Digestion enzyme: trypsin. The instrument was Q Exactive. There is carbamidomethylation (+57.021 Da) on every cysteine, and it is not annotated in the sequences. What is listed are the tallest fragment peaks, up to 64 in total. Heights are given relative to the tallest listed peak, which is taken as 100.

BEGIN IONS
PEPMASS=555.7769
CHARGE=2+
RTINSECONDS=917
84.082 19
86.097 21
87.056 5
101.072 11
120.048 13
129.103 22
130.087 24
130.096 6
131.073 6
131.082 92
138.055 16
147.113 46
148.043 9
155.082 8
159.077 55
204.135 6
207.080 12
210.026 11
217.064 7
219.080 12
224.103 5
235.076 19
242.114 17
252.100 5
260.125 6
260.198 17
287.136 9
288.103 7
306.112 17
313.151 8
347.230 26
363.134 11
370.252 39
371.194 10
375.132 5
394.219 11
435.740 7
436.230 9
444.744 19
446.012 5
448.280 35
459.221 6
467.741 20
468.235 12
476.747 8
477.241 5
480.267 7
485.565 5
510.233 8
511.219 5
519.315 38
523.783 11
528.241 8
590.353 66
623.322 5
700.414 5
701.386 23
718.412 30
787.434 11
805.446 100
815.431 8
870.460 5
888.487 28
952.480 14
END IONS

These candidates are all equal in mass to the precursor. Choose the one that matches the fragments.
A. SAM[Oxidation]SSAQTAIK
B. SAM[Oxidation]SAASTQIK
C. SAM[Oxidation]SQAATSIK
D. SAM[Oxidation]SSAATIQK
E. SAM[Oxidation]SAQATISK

C fits best.

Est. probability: 99%
Fragment assignments: 84.082 (imm. K-NH3) | 86.097 (imm. L/I) | 101.072 (imm. Q) | 129.103 (y1-H2O+) | 130.087 (y1-NH3+) | 131.082 (a2+) | 147.113 (y1+) | 159.077 (b2+) | 207.080 (int. M[Oxidation]S-CO) | 217.064 (int. M[Oxidation]S-H2O) | 219.080 (int. AM[Oxidation]) | 235.076 (int. M[Oxidation]S) | 242.114 (b3-CH4SO+) | 260.125 (int. ATS) | 260.198 (y2+) | 287.136 (int. SQA) | 288.103 (b3-H2O+) | 306.112 (b3+) | 347.230 (y3+) | 363.134 (int. M[Oxidation]SQ) | 375.132 (b4-H2O+) | 394.219 (y8-H2O++) | 444.744 (y9-CH4SO++) | 448.280 (y4+) | 467.741 (y9-H2O++) | 468.235 (y9-NH3++) | 476.747 (y9++) | 519.315 (y5+) | 523.783 (precursor-CH4SO++) | 528.241 (b6-CH4SO+) | 590.353 (y6+) | 701.386 (y7-NH3+) | 718.412 (y7+) | 787.434 (y8-H2O+) | 805.446 (y8+) | 888.487 (y9-CH4SO+) | 952.480 (y9+)